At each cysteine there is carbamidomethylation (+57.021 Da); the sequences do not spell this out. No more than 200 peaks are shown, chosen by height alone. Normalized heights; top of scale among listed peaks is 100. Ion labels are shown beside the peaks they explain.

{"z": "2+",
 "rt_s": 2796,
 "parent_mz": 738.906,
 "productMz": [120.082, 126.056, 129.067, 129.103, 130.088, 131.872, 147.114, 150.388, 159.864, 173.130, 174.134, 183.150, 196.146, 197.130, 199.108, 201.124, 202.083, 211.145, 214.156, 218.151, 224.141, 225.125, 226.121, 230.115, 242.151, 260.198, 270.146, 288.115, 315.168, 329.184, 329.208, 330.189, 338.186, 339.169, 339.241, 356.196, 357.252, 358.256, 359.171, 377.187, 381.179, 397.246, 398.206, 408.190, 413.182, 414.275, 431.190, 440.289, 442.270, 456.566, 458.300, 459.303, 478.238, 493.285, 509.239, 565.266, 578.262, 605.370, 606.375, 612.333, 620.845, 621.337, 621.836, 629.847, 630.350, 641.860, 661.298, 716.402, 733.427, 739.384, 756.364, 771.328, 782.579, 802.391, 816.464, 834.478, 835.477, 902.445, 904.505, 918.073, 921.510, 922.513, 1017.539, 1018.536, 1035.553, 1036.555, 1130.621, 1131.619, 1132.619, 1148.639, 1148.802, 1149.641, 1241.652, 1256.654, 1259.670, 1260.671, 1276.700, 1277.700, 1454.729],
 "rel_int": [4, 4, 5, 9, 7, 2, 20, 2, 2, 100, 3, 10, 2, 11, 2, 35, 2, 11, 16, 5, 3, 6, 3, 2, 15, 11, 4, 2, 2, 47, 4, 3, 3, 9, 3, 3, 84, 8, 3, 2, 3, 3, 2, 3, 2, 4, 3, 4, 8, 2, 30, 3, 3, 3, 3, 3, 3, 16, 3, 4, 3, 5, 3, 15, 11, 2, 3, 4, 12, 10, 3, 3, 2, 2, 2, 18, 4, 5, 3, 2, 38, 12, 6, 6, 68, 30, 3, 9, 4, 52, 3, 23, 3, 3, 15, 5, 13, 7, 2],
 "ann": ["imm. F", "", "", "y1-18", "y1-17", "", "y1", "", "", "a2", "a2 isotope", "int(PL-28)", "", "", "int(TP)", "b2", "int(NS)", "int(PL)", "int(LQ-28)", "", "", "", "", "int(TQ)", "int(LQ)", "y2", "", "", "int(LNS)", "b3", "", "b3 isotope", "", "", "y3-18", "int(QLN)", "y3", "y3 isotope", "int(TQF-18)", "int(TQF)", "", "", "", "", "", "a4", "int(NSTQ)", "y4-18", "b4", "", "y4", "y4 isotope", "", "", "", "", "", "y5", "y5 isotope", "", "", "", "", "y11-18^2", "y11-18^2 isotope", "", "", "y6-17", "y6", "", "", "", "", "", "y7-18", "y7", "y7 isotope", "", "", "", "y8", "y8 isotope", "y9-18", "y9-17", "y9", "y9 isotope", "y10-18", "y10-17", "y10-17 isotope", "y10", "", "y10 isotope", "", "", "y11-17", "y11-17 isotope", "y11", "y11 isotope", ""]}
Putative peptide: SLQLNSTQFTPLK - 0.99
Calculated mass: 1475.7984 Da | Share of listed intensity explained: 84% | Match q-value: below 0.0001 | Source protein: Nuclear pore complex protein (LOC113505821, A0A7E5WVA0) | Residues whose order the peaks leave open: S1-L2

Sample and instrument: The sample under study is from Trichoplusia ni. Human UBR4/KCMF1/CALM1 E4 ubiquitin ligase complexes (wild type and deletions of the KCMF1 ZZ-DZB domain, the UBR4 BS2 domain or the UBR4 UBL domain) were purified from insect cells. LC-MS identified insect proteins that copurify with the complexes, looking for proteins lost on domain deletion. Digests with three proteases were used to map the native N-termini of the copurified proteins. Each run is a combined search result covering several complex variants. Recorded for this sample: strain: High Five cells; material: purified recombinant human UBR4/KCMF1/CALM1 complex with copurified insect proteins; extract: HisTrap affinity and size-exclusion purification. The proteins were cleaved with trypsin. Instrument: Orbitrap Exploris 480; fragmentation: HCD.